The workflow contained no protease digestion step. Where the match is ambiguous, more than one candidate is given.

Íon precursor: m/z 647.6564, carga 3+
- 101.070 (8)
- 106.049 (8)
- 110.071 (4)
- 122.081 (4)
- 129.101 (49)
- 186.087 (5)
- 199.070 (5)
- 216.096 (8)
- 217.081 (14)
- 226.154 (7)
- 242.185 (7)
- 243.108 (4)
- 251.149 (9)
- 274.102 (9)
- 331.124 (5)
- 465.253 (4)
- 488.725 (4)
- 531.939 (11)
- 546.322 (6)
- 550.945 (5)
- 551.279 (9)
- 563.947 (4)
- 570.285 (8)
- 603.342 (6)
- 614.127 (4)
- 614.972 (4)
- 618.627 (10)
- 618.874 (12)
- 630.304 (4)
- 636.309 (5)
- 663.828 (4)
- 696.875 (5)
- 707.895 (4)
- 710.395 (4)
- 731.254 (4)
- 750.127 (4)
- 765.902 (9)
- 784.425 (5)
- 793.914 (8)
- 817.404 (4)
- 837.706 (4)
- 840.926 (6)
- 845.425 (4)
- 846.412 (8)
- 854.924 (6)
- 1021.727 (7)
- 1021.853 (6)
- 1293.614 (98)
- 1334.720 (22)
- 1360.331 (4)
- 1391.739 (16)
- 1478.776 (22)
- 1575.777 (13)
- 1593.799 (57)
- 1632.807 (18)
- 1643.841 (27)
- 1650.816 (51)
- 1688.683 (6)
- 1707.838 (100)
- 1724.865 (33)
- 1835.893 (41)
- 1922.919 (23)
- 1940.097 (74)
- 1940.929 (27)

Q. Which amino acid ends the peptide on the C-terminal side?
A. The residue is serine (S).

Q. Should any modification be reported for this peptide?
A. Yes. To be listed: oxidation on M7.

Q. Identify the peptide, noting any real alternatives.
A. LKKGYRM[Oxidation]VVNEGSDGGQS, probability 98%

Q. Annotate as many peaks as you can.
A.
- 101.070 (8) [imm Q]
- 106.049 (8) [y1]
- 110.071 (4) [n/a]
- 122.081 (4) [n/a]
- 129.101 (49) [n/a]
- 186.087 (5) [int(GQ)]
- 199.070 (5) [n/a]
- 216.096 (8) [y2-H2O]
- 217.081 (14) [y2-NH3]
- 226.154 (7) [n/a]
- 242.185 (7) [b2]
- 243.108 (4) [int(GGQ)]
- 251.149 (9) [n/a]
- 274.102 (9) [y3-NH3]
- 331.124 (5) [y4-NH3]
- 465.253 (4) [n/a]
- 488.725 (4) [n/a]
- 531.939 (11) [n/a]
- 546.322 (6) [b9 2+]
- 550.945 (5) [n/a]
- 551.279 (9) [n/a]
- 563.947 (4) [n/a]
- 570.285 (8) [n/a]
- 603.342 (6) [b10 2+]
- 614.127 (4) [n/a]
- 614.972 (4) [n/a]
- 618.627 (10) [n/a]
- 618.874 (12) [n/a]
- 630.304 (4) [n/a]
- 636.309 (5) [n/a]
- 663.828 (4) [n/a]
- 696.875 (5) [n/a]
- 707.895 (4) [n/a]
- 710.395 (4) [n/a]
- 731.254 (4) [n/a]
- 750.127 (4) [n/a]
- 765.902 (9) [n/a]
- 784.425 (5) [n/a]
- 793.914 (8) [n/a]
- 817.404 (4) [b15-NH3 2+]
- 837.706 (4) [n/a]
- 840.926 (6) [n/a]
- 845.425 (4) [b16-H2O 2+]
- 846.412 (8) [n/a]
- 854.924 (6) [n/a]
- 1021.727 (7) [n/a]
- 1021.853 (6) [n/a]
- 1293.614 (98) [n/a]
- 1334.720 (22) [b11]
- 1360.331 (4) [n/a]
- 1391.739 (16) [b12]
- 1478.776 (22) [b13]
- 1575.777 (13) [b14-H2O]
- 1593.799 (57) [b14]
- 1632.807 (18) [b15-H2O]
- 1643.841 (27) [b16-CH4SO]
- 1650.816 (51) [b15]
- 1688.683 (6) [n/a]
- 1707.838 (100) [b16]
- 1724.865 (33) [n/a]
- 1835.893 (41) [b17]
- 1922.919 (23) [n/a]
- 1940.097 (74) [n/a]
- 1940.929 (27) [prec]

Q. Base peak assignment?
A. Assignment for m/z 1707.838: b16, i.e. the first 16 residues (LKKGYRMVVNEGSDGG), charge 1+.

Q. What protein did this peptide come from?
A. Adenosine 5'-monophosphoramidase HINT1 (HINT1, P62958), residues 90 to 107; number of other genes with the same peptide: 2.

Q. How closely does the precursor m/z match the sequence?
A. That is an error of +2.7 ppm, since the calculated m/z is 647.6547.